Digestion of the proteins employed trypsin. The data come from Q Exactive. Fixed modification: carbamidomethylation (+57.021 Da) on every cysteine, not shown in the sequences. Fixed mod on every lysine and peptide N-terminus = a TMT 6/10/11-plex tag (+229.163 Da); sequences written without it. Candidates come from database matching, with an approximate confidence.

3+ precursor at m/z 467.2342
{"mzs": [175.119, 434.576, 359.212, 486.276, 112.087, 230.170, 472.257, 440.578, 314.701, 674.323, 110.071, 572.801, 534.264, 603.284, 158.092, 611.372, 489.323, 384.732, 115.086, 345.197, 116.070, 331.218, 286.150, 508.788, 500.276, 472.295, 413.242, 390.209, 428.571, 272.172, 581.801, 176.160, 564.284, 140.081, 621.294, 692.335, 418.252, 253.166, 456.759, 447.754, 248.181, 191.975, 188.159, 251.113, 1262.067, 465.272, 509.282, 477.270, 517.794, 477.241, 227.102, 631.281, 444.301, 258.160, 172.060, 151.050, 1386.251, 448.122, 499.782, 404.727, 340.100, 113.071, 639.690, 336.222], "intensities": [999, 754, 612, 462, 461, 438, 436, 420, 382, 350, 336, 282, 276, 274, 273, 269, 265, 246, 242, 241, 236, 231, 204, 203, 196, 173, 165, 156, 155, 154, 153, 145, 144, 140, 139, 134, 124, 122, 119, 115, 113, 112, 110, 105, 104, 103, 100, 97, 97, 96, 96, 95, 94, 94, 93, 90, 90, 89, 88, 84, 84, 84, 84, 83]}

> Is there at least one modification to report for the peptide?
Yes. To report: phosphorylation on S5.

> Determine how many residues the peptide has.
10 amino acid residues.

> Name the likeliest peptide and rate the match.
ELRAS[Phospho]GSSQR
Conf.: secure

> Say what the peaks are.
175.119 = y1+; 390.209 = y3+; 477.241 = y4+; 534.264 = y5+; 359.212 = b1+; 472.295 = b2+; 314.701 = b3++; 158.092 = y1-NH3+; 286.150 = y2-NH3+; 603.284 = y6-H3PO4+; 674.323 = y7-H3PO4+; 472.257 = y9-H3PO4++; 611.372 = b3-NH3+; 384.732 = b5-H3PO4++; 413.242 = b6-H3PO4++; 456.759 = b7-H3PO4++; 500.276 = b8-H3PO4++; 331.218 = a1+; 444.301 = a2+; 434.576 = prec-H3PO4+++; 112.087 = imm(R-NH3); 230.170 = whole tag

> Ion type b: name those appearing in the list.
b1, b2 and b3.

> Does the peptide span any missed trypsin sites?
Number missed: 1, directly after R3.

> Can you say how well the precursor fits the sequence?
Expected m/z 467.2346; deviation -0.8 ppm.